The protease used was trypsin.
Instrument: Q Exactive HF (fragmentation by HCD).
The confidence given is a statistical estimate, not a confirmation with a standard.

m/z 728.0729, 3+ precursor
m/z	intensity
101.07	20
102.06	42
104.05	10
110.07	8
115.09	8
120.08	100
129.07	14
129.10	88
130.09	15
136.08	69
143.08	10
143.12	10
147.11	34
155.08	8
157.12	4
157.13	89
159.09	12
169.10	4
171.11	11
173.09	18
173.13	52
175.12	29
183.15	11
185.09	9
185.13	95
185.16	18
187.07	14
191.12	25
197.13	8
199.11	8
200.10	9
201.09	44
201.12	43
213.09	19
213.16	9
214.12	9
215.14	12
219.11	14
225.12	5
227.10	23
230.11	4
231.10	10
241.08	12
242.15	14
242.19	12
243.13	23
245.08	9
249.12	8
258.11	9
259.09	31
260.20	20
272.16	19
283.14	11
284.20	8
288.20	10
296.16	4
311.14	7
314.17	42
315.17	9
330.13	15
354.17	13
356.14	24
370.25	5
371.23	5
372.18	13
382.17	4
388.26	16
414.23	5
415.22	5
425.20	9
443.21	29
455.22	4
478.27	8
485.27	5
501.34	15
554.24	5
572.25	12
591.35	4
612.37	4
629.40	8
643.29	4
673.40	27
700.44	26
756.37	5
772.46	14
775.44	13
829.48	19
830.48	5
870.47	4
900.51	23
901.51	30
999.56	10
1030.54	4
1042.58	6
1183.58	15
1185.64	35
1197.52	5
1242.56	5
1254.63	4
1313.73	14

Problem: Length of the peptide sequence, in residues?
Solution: 20 amino acid residues.

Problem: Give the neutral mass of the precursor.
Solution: Taking the proton mass 1.00728 off the m/z and then multiplying by 3 gives 2181.197 Da.

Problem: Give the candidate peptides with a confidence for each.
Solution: LAEEIEALKGEVAEAQLQLK
Estimated probability: 0.98
Other candidates: n/a

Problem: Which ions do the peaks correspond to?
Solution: 101.07 -> Imm-Q; 102.06 -> Imm-E; 129.10 -> y1-H2O; 130.09 -> y1-NH3; 147.11 -> y1; 157.13 -> a2; 185.13 -> b2; 242.19 -> y2-H2O; 260.20 -> y2; 296.16 -> b3-H2O; 314.17 -> b3; 330.13 -> int. AEE; 354.17 -> int. EEI-H2O; 370.25 -> y3-H2O; 371.23 -> y3-NH3; 372.18 -> int. EEI; 388.26 -> y3; 414.23 -> int. KGEV; 415.22 -> a4; 425.20 -> b4-H2O; 443.21 -> b4; 501.34 -> y4; 612.37 -> y5-NH3; 629.40 -> y5; 700.44 -> y6; 756.37 -> b7; 829.48 -> y7; 900.51 -> y8; 1185.64 -> y11; 1313.73 -> y12

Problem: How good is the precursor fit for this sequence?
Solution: The calculated value is m/z 728.0704, and the resulting error is +3.5 ppm.

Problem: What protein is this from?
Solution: Uncharacterized protein (PCOR1329_LOCUS13468, A0ABN9QP73, Prorocentrum cordatum), residues 421 to 440.

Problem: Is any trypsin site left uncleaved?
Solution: Yes: after K9 (1 in all).